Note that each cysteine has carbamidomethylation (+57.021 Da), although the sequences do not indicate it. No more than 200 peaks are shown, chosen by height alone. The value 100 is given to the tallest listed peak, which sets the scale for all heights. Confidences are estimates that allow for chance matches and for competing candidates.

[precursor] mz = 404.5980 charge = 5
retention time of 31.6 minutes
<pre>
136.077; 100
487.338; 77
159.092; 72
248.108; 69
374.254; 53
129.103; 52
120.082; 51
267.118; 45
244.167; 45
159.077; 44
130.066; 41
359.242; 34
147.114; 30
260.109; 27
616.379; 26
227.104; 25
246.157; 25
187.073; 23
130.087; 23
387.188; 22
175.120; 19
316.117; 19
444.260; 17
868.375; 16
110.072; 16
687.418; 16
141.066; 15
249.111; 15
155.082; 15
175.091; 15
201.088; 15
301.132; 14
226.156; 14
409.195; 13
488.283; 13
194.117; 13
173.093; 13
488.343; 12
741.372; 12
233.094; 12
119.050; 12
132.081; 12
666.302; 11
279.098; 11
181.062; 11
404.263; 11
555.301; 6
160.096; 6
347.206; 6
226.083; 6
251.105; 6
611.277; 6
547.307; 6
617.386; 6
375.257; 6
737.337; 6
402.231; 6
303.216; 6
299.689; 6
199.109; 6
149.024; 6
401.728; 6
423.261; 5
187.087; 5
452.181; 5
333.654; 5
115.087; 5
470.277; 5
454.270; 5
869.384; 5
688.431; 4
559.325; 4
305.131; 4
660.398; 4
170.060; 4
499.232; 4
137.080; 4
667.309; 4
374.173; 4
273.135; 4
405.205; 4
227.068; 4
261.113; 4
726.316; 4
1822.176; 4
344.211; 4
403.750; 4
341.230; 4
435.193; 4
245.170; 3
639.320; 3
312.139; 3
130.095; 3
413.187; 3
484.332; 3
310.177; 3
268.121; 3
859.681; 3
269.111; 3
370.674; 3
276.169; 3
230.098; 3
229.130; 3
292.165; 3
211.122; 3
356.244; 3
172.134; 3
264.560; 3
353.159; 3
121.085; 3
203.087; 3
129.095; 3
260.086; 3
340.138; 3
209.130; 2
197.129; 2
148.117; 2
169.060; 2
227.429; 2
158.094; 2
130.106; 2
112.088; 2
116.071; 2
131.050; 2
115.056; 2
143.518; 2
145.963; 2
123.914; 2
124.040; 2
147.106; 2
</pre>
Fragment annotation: imm H at 110.072, imm R-NH3 at 112.088, y1-H2O at 129.103, y1-NH3 at 130.087, imm Y at 136.077, imm Y isotope at 137.080, y1 at 147.114, y1 isotope at 148.117, imm W at 159.092, imm W isotope at 160.096, a2 at 175.091, b2 at 203.087, y5-H2O^2+ at 299.689, y2 at 303.216, internal-DAE at 316.117, b3 at 340.138, internal-IAR at 341.230, y6^2+ at 344.211, y3-H2O at 356.244, y3 at 374.254, y3 isotope at 375.257, y7^2+ at 401.728, internal-HRD at 409.195, internal-EIAR at 470.277, y4 at 487.338, y4 isotope at 488.343, b5 at 611.277, y5 at 616.379, y5 isotope at 617.386, y6 at 687.418, b7 at 868.375, b7 isotope at 869.384
Peptide: MAHRDQEWYDAEIARK, 0.99
Mods: none
Elemental formula: C87H131N27O27S
Monoisotopic mass: 2017.9428 Da
Precursor mass error: +5.3 ppm
Source protein: Coiled-coil domain-containing protein 50 (CCDC50, Q8IVM0)
Species: Homo sapiens
Precursor neutral mass: 2017.954 Da
Order not fixed by the main ion series: M1-A2, R4-D5, Q6-E7, W8-Y9

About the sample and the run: Sample from Homo sapiens. Peptides were produced with trypsin as the protease. Method used for fragmentation: HCD.